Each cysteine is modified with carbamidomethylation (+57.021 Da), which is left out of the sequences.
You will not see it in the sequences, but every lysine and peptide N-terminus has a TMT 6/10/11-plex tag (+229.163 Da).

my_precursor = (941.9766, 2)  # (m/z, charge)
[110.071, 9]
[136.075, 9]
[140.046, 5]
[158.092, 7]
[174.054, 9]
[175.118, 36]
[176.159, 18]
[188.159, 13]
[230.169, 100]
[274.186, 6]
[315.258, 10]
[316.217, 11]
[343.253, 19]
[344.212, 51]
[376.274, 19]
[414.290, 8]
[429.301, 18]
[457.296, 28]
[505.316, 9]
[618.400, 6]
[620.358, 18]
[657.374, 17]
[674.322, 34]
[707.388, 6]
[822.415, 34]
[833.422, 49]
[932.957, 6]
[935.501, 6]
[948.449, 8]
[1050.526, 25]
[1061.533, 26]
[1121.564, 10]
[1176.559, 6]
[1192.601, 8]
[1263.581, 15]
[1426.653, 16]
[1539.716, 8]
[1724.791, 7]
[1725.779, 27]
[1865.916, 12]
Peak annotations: 175.118 (y1 +R), 833.422 (y7), 948.449 (y8 +D), 1061.533 (y9 +I), 1176.559 (y10 +D), 1263.581 (y11 +S), 1426.653 (y12 +Y), 344.212 (b1 +N), 457.296 (b2 +L), 620.358 (b3 +Y), 707.388 (b4 +S), 822.415 (b5 +D), 935.501 (b6 +I), 1050.526 (b7 +D), 1121.564 (b8 +A), 1192.601 (b9 +A), 158.092 (y1-NH3), 674.322 (y5-NH3), 316.217 (a1), 429.301 (a2), 136.075 (Y immonium), 230.169 (intact tag)
Match: NLYSDIDAAW[+31.9898]NALR
Confidence: fairly confident, 85%
Molecular formula: C80[13C]4H128N21[15N]O27 | Calculated monoisotopic mass: 1881.9424 Da | Error: -2.0 ppm | Explained intensity: 71% | Cleavages seen: 10 of 13 | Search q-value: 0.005 | Measured neutral mass: 1881.939 Da | Stretches of unproven order: W10-L13

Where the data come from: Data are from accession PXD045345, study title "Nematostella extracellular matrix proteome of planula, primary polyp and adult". The specimen is from Nematostella vectensis. Experimental condition: material: decellularized mesoglea (extracellular matrix). Digestion protease: trypsin. Run on Q Exactive.